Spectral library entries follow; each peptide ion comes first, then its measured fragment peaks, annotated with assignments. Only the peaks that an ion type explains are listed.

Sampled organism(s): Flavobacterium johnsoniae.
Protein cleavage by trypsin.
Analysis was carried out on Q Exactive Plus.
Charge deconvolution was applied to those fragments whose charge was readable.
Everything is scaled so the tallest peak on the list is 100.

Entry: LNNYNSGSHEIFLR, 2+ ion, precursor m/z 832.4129
-----
136.08 10 (immonium Y)
175.12 16 (y1)
228.13 24 (b2)
342.18 16 (b3)
392.16 8 (int(NNY))
435.27 22 (y3)
548.36 8 (y4)
661.82 7 (y11 2+)
677.40 10 (y5)
718.85 14 (y12 2+)
767.36 7 (y13-NH3 2+)
775.87 13 (y13 2+)
814.46 8 (y6)
958.51 26 (y8)
1045.54 52 (y9)
1142.55 7 (y10-NH3)
1159.59 37 (y10)
1322.66 6 (y11)
1436.69 8 (y12)
1663.81 100 (parent)
-----
Confidence: secure

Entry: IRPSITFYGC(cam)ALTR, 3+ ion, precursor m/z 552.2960
-----
120.08 91 (immonium F)
136.08 100 (immonium Y)
173.13 23 (int(SI-CO))
175.12 17 (y1)
201.12 9 (int(SI))
276.17 16 (y2)
454.28 16 (b4)
460.29 15 (y4)
668.40 17 (b6)
677.34 73 (y6)
815.48 23 (b7)
840.41 26 (y7)
987.47 12 (y8)
-----
Confidence: secure

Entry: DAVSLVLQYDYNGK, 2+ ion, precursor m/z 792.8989
-----
129.10 7 (y1-H2O)
136.08 10 (immonium Y)
159.08 13 (a2)
173.13 6 (int(SL-CO))
187.07 44 (b2)
187.11 7 (y2-NH3)
201.12 14 (int(SL))
204.13 11 (y2)
242.15 7 (int(LQ))
258.14 6 (a3)
282.18 10 (int(VSL-H2O))
286.14 29 (b3)
300.19 14 (int(VSL))
318.18 20 (y3)
355.16 43 (b4-H2O)
373.17 19 (b4)
458.26 7 (a5)
468.24 43 (b5-H2O)
481.24 27 (y4)
486.25 23 (b5)
567.31 7 (b6-H2O)
585.32 15 (b6)
596.27 25 (y5)
742.30 7 (y6-NH3)
759.33 52 (y6)
869.37 9 (y7-H2O)
870.36 27 (y7-NH3)
887.39 41 (y7)
983.45 10 (y8-NH3)
1000.47 100 (y8)
1099.54 61 (y9)
1212.63 19 (y10)
1282.63 6 (y11-NH3)
1299.66 45 (y11)
-----
Confidence: secure

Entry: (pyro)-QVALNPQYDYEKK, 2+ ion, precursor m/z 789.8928
-----
129.10 13 (y1-H2O)
136.08 8 (immonium Y)
147.11 10 (y1)
157.13 6 (int(AL-CO))
185.13 3 (int(AL))
200.14 5 (int(LN-CO))
226.12 8 (int(PQ))
228.13 13 (int(LN))
254.15 3 (a3)
275.21 10 (y2)
282.14 12 (b3)
299.17 11 (int(ALN))
367.23 17 (a4)
395.23 8 (b4)
535.76 14 (y8 2+)
567.32 4 (y4)
584.27 4 (y9-NH3 2+)
592.78 6 (y9 2+)
682.34 3 (y5)
796.31 4 (int(PQYDYE))
845.40 11 (y6)
1070.52 100 (y8)
1167.52 4 (y9-NH3)
1184.57 17 (y9)
1578.77 24 (parent)
-----
Confidence: secure